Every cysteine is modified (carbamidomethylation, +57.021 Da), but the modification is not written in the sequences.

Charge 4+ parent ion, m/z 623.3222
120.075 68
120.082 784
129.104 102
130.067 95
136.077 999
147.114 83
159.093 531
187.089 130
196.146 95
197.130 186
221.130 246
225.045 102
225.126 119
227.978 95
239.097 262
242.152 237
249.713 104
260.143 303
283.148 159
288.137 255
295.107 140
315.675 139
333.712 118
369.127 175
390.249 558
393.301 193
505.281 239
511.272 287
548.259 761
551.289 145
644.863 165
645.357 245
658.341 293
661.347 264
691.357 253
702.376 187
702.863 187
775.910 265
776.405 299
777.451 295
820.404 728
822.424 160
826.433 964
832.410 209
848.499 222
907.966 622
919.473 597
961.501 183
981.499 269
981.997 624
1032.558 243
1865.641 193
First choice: QLTWFYTFDQKIVEWDSRK - 99%
Modified residues: none
Theoretical neutral mass: 2489.2379 Da
Mass error: +8.7 ppm
Intensity explained: 65%
Backbone bonds with an ion: 14 of 18
Taxon: Homo sapiens
Precursor neutral mass: 2489.260 Da
Order not fixed by the main ion series: Q1-L2, T3-W4, Q10-K11, S17-R18
Labelled peaks: 120.082 imm(F) | 129.104 y1-H2O | 136.077 imm(Y) | 147.114 y1 | 159.093 imm(W) | 225.126 b2-NH3 | 242.152 b2 | 260.143 int TW-CO | 288.137 int TW | 390.249 y3 | 505.281 y4 | 511.272 b4-H2O | 551.289 y13+++ | 644.863 y10++ | 658.341 b5-H2O | 691.357 y5 | 702.376 y11++ | 775.910 y12++ | 820.404 y6 | 826.433 y13++ | 907.966 y14++ | 919.473 y7 | 981.499 y15++ | 981.997 y15++ M+1 | 1032.558 y8

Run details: The sample analysed here came from Homo sapiens. The protease used was trypsin. Fragmentation = HCD.